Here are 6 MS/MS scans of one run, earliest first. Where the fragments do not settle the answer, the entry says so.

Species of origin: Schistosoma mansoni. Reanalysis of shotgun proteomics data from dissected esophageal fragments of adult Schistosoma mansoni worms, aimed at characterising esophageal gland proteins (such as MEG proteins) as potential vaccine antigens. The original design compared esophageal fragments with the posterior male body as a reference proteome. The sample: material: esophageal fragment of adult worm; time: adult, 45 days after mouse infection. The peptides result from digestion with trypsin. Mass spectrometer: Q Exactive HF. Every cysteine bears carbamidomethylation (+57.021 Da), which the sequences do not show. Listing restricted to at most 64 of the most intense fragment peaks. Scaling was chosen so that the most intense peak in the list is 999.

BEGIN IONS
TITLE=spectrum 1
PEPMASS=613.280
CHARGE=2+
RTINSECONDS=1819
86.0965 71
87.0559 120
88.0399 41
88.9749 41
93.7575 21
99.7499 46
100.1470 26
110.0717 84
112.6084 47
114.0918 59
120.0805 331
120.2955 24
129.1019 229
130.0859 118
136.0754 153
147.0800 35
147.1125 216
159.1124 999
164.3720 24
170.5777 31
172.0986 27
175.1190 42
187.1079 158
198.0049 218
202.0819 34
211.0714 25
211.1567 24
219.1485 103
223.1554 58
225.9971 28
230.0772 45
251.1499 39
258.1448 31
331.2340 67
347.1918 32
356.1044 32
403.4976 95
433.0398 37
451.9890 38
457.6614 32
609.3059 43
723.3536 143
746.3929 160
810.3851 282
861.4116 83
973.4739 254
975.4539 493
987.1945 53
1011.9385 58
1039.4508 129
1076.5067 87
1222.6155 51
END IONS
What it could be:
1. SVNDSNMM[+15.9949]ALK	medium, 65%
2. SVNDSNM[+15.9949]MALK	very low, 35%
Assignments (first sequence):
- y1, 147.11
- y3, 331.23
- y5, 609.31
- y6, 723.35
- y7, 810.39
- y9, 1039.45
- b2, 187.11
- y1-H2O, 129.10
- y1-NH3, 130.09
- y8-CH4SO, 861.41
- y9-CH4SO, 975.45
- a2, 159.11
- imm. L/I, 86.10
- imm. N, 87.06
- imm. D, 88.04

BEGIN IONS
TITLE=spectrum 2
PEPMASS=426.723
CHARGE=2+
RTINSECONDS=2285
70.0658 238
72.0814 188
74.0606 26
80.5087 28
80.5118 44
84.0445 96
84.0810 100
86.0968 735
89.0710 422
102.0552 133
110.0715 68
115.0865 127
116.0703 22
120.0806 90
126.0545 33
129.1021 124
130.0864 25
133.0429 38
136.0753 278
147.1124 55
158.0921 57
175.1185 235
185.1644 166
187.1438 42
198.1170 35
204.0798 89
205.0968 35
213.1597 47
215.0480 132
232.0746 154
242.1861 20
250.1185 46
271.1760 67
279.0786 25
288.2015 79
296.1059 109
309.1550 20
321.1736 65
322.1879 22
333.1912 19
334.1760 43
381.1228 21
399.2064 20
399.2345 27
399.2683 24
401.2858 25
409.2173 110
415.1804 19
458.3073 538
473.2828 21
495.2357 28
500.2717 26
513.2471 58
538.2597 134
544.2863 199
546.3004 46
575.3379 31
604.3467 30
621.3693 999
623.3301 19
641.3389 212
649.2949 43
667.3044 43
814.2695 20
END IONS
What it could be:
1. ACYGILR	high, 99%
Formula: C37H61N11O10S | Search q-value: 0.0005 | Order not shown by the fragments: A1-C2
Assignments:
- y1, 175.12
- y2, 288.20
- y3, 401.29
- y4, 458.31
- y5, 621.37
- b2, 232.07
- y1-NH3, 158.09
- y2-NH3, 271.18
- y5-NH3, 604.35
- a2, 204.08
- internal YGI, 334.18
- internal CYG, 381.12
- imm. L/I, 86.10
- imm. C(cam), 133.04
- imm. Y, 136.08
Likely also present: LKEELEESFR [z=3] - b2 242.19, y2 322.19, y3 409.22, b4 500.27, y4 538.26, y5 667.30

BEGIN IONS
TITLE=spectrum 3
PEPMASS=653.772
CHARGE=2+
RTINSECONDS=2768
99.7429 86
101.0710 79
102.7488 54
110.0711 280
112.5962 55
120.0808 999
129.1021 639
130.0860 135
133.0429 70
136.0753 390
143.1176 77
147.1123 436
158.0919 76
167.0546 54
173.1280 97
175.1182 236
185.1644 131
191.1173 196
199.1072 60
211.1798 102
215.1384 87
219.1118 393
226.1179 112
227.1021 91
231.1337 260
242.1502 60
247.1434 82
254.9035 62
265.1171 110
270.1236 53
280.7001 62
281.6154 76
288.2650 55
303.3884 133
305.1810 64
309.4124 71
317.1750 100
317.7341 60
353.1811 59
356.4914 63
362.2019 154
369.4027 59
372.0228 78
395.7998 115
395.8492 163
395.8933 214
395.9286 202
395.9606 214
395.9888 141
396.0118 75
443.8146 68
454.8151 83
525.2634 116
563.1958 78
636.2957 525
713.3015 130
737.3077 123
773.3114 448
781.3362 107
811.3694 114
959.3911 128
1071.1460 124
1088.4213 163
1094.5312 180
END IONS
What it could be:
1. FAEWCTDYSK	fairly high, 90%
Formula: C59H79N13O19S | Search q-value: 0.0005 | Order not shown by the fragments: F1-A2, C5-S9
Assignments:
- y1, 147.11
- y6, 773.31
- y7, 959.39
- b2, 219.11
- y1-H2O, 129.10
- y1-NH3, 130.09
- a2, 191.12
- imm. F, 120.08
- imm. C(cam), 133.04
- imm. Y, 136.08

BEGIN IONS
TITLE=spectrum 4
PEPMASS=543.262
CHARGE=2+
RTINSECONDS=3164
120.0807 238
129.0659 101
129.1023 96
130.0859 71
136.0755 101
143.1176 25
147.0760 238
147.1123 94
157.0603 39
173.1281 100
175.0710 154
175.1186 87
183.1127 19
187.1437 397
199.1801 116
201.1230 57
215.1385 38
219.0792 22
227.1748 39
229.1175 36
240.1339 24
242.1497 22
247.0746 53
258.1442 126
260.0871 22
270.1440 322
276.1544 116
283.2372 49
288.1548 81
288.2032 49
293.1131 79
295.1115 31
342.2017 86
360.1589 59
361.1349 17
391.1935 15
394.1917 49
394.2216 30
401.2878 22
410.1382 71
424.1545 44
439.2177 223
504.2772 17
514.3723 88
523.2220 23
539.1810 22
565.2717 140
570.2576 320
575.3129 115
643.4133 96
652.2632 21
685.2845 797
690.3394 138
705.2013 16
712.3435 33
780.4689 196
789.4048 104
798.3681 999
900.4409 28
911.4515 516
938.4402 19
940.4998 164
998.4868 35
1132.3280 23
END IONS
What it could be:
1. SSLLDMYEK	high, 99%
Formula: C47H76N10O17S | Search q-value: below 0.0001 | Order not shown by the fragments: none
Assignments:
- y1, 147.11
- y2, 276.15
- y3, 439.22
- y4, 570.26
- y5, 685.28
- y6, 798.37
- y7, 911.45
- y8, 998.49
- b2, 175.07
- b3, 288.15
- y1-H2O, 129.10
- y1-NH3, 130.09
- y2-H2O, 258.14
- b2-H2O, 157.06
- b3-H2O, 270.14
- a2, 147.08
- internal SL-CO, 173.13
- internal SL-H2O, 183.11
- internal LL-CO, 199.18
- internal SL, 201.12
- internal DM-CO, 219.08
- internal LL, 227.17
- internal LD, 229.12
- internal DM, 247.07
- internal YE, 293.11
- internal MY, 295.11
- internal LLD, 342.20
- internal LDM, 360.16
- internal DMY, 410.14
- internal MYE, 424.15
- internal LDMY, 523.22
- internal DMYE, 539.18
- imm. Y, 136.08
Likely also present: TITSGDLCHELILR [z=3] - y1 175.12, b2 215.14, y2 288.20, y3 401.29, y4 514.37, y5 643.41, y6 780.47, y7 940.50

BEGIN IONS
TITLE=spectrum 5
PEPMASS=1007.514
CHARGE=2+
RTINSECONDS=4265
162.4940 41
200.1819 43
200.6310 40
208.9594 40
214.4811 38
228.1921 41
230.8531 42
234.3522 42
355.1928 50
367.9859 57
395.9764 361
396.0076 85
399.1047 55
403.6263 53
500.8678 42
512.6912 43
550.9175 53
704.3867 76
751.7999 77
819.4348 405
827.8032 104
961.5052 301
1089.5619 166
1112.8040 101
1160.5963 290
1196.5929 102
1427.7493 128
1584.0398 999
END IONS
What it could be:
1. EALDTGGPLAQAAPFLTGER	fairly high, 90%
Formula: C88H140N24O30 | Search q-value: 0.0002 | Order not shown by the fragments: E1-G6, G7-L9, P14-R20
Assignments:
- y7, 819.43
- y9, 961.51
- y10, 1089.56
- y11, 1160.60
- y14, 1427.75

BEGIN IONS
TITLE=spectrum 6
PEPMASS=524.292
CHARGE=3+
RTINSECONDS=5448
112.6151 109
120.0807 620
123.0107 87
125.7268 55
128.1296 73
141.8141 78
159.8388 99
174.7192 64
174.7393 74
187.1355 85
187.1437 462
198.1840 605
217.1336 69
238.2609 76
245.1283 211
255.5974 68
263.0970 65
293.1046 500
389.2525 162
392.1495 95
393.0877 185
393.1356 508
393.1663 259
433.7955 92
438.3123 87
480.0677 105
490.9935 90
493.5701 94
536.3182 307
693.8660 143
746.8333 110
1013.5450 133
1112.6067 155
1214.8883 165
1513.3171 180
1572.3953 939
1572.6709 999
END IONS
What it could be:
1. TIPFVSTFAAFLTR	fairly high, 90%
Formula: C76H115N17O19 | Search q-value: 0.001 | Order not shown by the fragments: T1-F4, S6-A10, L12-R14
Assignments:
- y3, 389.25
- y4, 536.32
- y9, 1013.55
- y10, 1112.61
- a2, 187.14
- imm. F, 120.08